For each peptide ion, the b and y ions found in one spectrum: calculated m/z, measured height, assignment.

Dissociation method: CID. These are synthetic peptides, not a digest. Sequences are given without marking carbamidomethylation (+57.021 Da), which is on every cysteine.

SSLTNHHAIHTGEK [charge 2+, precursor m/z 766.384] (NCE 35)
389.186 3 b7²⁺
389.203 3 b4
434.225 13 y4
571.283 20 y5
640.305 11 b6
679.352 22 y12²⁺
684.367 62 y6
693.331 100 b13²⁺
755.405 37 y7
848.401 5 b8
892.464 37 y8
961.485 28 b9
1029.522 16 y9
1098.544 15 b10
1256.613 4 b12
1357.697 4 y12

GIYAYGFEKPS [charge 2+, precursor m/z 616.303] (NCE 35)
203.103 29 y2
304.158 1 y5²⁺
331.198 10 y3
334.176 6 b3
405.213 8 b4
414.200 1 y7²⁺
460.240 6 y4
515.256 2 b9²⁺
531.251 14 y9²⁺
563.782 4 b10²⁺
568.277 16 b5
587.793 1 y10²⁺
607.309 17 y5
625.298 4 b6
664.330 24 y6
772.366 7 b7
827.393 16 y7
898.430 7 y8
901.409 22 b8
1029.504 100 b9
1061.494 5 y9

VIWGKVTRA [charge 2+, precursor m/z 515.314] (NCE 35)
213.160 8 b2
246.156 1 y2
316.198 1 y6²⁺
342.216 1 b6²⁺
347.204 6 y3
392.739 5 b7²⁺
399.239 4 b3
409.238 96 y7²⁺
446.272 15 y4
456.261 15 b4
470.790 100 b8²⁺
574.367 7 y5
584.355 16 b5
631.389 20 y6
683.424 12 b6
784.472 16 b7
817.468 21 y7
930.552 2 y8
940.573 2 b8

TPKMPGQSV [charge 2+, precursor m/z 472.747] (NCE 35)
199.108 12 b2
205.118 50 y2
278.152 1 b5²⁺
306.662 1 b6²⁺
327.203 10 b3
333.177 4 y3
370.692 18 b7²⁺
390.198 6 y4
414.208 100 b8²⁺
422.223 84 y8²⁺
458.243 42 b4
487.251 43 y5
555.296 4 b5
612.317 8 b6
618.292 10 y6
740.376 94 b7
746.387 27 y7
827.408 12 b8
843.439 3 y8

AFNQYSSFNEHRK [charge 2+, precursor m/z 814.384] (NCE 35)
303.214 13 y2
333.156 7 b3
440.273 45 y3
461.214 19 b4
502.749 1 y8²⁺
569.315 14 y4
584.281 10 y9²⁺
624.278 20 b5
648.310 11 y10²⁺
663.281 1 b11²⁺
683.358 39 y5
705.331 59 y11²⁺
711.310 9 b6
741.331 78 b12²⁺
778.866 35 y12²⁺
798.342 7 b7
830.427 18 y6
917.459 41 y7
945.410 2 b8
1004.491 100 y8
1059.453 4 b9
1167.554 54 y9
1188.496 6 b10
1295.613 6 y10
1325.555 17 b11
1409.656 3 y11
1481.656 4 b12

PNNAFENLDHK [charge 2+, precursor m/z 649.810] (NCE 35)
212.103 11 b2
284.172 39 y2
326.146 18 b3
378.188 1 y6²⁺
397.183 19 b4
399.199 11 y3
451.722 2 y7²⁺
487.241 2 y8²⁺
512.283 7 y4
544.251 20 b5
544.262 20 y9²⁺
576.757 13 b10²⁺
601.283 24 y10²⁺
626.326 25 y5
673.294 11 b6
755.368 25 y6
787.337 6 b7
900.421 9 b8
902.437 68 y7
973.474 23 y8
1015.448 100 b9
1087.517 33 y9
1152.507 17 b10
1201.560 6 y10

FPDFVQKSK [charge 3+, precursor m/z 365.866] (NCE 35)
147.113 1 y1
181.624 1 y3²⁺
234.145 2 y2
245.128 2 b2
295.187 1 y5²⁺
360.155 1 b3
368.721 1 y6²⁺
426.235 18 y7²⁺
474.761 100 y8²⁺
475.243 100 b8²⁺
490.298 5 y4
507.224 4 b4
589.367 1 y5
606.292 1 b5
734.351 1 b6
736.435 2 y6
851.462 1 y7
862.446 1 b7

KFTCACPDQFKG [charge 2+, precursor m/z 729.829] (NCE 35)
204.134 1 y2
276.171 23 b2
346.174 1 y6²⁺
351.203 13 y3
377.218 5 b3
426.189 2 y7²⁺
433.188 1 b7²⁺
479.261 34 y4
490.702 3 b8²⁺
537.249 7 b4
541.723 5 y9²⁺
554.731 2 b9²⁺
594.288 6 y5
608.286 19 b5
628.265 11 b10²⁺
665.781 19 y11²⁺
691.341 89 y6
692.313 44 b11²⁺
768.317 69 b6
851.372 38 y7
865.370 3 b7
922.409 28 y8
980.396 100 b8
1082.439 27 y9
1108.455 56 b9
1183.487 69 y10
1255.523 86 b10
1330.555 46 y11

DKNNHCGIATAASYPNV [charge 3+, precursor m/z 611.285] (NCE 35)
232.129 3 y2
244.129 6 b2
305.141 1 b5²⁺
329.182 37 y3
358.172 11 b3
385.156 1 b6²⁺
470.209 2 b8²⁺
472.215 1 b4
492.245 10 y4
505.727 3 b9²⁺
556.251 6 b10²⁺
579.277 4 y5
591.770 5 b11²⁺
609.274 1 b5
627.288 8 b12²⁺
650.314 1 y6
670.804 9 b13²⁺
680.819 1 y13²⁺
721.352 1 y7
737.841 2 y14²⁺
752.336 95 b14²⁺
769.305 1 b6
794.862 1 y15²⁺
800.862 15 b15²⁺
822.399 5 y8
826.326 1 b7
857.884 100 b16²⁺
858.910 44 y16²⁺
893.436 1 y9
939.410 1 b8
1006.520 1 y10
1010.447 1 b9
1182.532 1 b11
1253.569 1 b12

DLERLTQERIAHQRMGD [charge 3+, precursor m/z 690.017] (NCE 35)
229.118 2 b2
257.635 1 b4²⁺
303.637 1 y5²⁺
322.107 1 y3
358.161 1 b3
364.701 1 b6²⁺
372.166 4 y6²⁺
407.685 1 y7²⁺
428.730 1 b7²⁺
478.208 5 y4
493.251 2 b8²⁺
514.262 11 b4
542.277 16 y9²⁺
571.302 100 b9²⁺
606.266 14 y5
606.799 14 y10²⁺
627.346 8 b5
627.844 2 b10²⁺
663.362 8 b11²⁺
670.828 10 y11²⁺
721.352 24 y12²⁺
728.394 4 b6
731.892 27 b12²⁺
743.325 13 y6
777.894 33 y13²⁺
795.921 13 b13²⁺
814.362 16 y7
856.452 7 b7
920.466 1 y15²⁺
927.447 15 y8
939.492 1 b15²⁺
985.495 15 b8
1083.548 1 y9
1141.596 1 b9
1212.590 1 y10
1254.680 1 b10
1325.717 1 b11
1462.776 1 b12
1554.781 1 y13
1590.835 1 b13

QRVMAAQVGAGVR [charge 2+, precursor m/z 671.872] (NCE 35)
274.187 2 y2
285.167 21 b2
329.179 1 b6²⁺
331.209 5 y3
379.219 2 y8²⁺
384.235 7 b3
393.208 2 b7²⁺
402.246 6 y4
414.738 1 y9²⁺
459.267 27 y5
471.253 7 b9²⁺
480.258 3 y10²⁺
506.771 4 b10²⁺
515.276 8 b4
535.282 8 b11²⁺
558.336 23 y6
584.816 3 b12²⁺
586.313 12 b5
607.843 18 y12²⁺
657.350 10 b6
686.394 22 y7
757.432 45 y8
785.409 20 b7
828.469 43 y9
884.477 21 b8
941.499 11 b9
959.509 57 y10
1012.536 16 b10
1058.578 100 y11
1069.557 15 b11
1168.625 37 b12
1214.679 1 y12

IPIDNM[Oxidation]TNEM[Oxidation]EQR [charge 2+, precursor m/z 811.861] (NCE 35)
303.178 10 y2
324.228 3 b3
432.220 6 y3
439.255 11 b4
462.198 1 y7²⁺
535.716 1 y8²⁺
553.298 5 b5
579.255 11 y4
592.737 2 y9²⁺
650.251 2 y10²⁺
700.333 5 b6
706.793 5 y11²⁺
708.298 8 y5
755.319 100 y12²⁺
801.381 1 b7
822.341 11 y6
915.424 3 b8
923.389 22 y7
1044.467 5 b9
1070.424 9 y8
1184.467 19 y9
1191.502 2 b10
1299.494 26 y10
1320.545 5 b11
1412.578 11 y11
1448.603 3 b12
1509.631 1 y12